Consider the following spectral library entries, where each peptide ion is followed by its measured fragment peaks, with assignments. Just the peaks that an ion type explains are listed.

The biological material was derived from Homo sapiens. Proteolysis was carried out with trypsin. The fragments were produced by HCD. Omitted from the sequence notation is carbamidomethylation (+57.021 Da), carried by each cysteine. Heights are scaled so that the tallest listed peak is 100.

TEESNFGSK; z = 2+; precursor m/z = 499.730
102.056 12 immonium E
120.082 19 immonium F
129.104 25 y1-H2O
130.088 14 y1-NH3
147.114 26 y1
203.104 100 a2
213.088 10 b2-H2O
231.099 53 b2
234.147 8 y2
291.168 22 y3
438.238 19 y4
552.282 11 y5
639.314 38 y6
750.344 16 y7-H2O
768.358 93 y7
879.388 6 y8-H2O
897.401 18 y8
Confidence: almost certain